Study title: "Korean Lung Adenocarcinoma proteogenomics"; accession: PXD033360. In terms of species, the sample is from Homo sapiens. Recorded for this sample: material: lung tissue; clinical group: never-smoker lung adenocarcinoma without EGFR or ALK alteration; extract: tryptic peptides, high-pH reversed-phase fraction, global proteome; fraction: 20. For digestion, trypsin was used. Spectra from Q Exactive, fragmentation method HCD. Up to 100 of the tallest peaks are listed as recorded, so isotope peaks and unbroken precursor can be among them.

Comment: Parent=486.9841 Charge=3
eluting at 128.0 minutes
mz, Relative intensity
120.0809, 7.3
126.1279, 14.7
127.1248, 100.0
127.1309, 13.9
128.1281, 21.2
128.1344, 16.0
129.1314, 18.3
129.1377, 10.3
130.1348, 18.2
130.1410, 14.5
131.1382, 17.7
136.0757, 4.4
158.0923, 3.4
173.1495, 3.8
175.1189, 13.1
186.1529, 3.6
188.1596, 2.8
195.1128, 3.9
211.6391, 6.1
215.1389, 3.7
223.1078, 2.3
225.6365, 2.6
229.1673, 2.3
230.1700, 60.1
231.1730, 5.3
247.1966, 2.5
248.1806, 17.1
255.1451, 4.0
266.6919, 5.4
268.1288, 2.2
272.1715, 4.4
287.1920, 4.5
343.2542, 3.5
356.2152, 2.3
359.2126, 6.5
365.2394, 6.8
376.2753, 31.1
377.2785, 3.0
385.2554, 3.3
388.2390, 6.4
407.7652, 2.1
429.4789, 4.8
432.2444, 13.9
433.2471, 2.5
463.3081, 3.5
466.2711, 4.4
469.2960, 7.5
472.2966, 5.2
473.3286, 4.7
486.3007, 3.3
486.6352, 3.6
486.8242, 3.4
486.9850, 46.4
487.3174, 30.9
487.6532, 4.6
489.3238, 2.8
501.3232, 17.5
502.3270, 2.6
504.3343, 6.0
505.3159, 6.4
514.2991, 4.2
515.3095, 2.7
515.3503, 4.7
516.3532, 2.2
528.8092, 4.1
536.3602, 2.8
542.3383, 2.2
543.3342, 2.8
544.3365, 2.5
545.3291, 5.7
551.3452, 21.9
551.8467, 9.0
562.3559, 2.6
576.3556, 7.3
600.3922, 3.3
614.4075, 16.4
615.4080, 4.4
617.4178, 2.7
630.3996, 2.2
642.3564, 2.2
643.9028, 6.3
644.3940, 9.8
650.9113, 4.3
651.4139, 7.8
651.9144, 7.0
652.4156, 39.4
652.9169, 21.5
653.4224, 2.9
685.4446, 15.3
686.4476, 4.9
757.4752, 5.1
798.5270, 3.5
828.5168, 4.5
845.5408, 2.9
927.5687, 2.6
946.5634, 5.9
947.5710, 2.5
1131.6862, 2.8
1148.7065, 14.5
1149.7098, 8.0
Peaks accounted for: 376.2753 -> y1; 266.6919 -> y2(2+); 845.5408 -> y5; 536.3602 -> y7(2+); 287.1920 -> b1; 388.2390 -> b2; 501.3232 -> b3; 614.4075 -> b4; 685.4446 -> b5; 798.5270 -> b6; 927.5687 -> b7; 542.3383 -> b8(2+); 515.3503 -> y2-NH3; 644.3940 -> y3-NH3; 757.4752 -> y4-NH3; 828.5168 -> y5-NH3; 473.3286 -> a3; 486.9850 -> parent(3+); 230.1700 -> whole tag; 126.1279 -> reporter ion; 127.1248 -> reporter ion; 127.1309 -> reporter ion; 128.1281 -> reporter ion; 128.1344 -> reporter ion; 129.1314 -> reporter ion; 129.1377 -> reporter ion; 130.1348 -> reporter ion; 130.1410 -> reporter ion; 131.1382 -> reporter ion; 231.1730 -> whole tag M+1; 377.2785 -> y1 M+1; 487.3174 -> parent(3+) M+1; 487.6532 -> parent(3+) M+2; 502.3270 -> b3 M+1; 516.3532 -> y2-NH3 M+1; 615.4080 -> b4 M+1; 686.4476 -> b5 M+1
First choice: [+229.1629]-GTLLALERK[+229.1629], probability 0.99
Mods: a TMT 6/10/11-plex tag on the N-terminus and a TMT 6/10/11-plex tag on K9; Precursor mass error: -2.1 ppm; Intensity explained: 59%; Cleavages seen: 8 of 8; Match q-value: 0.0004; Species: Homo sapiens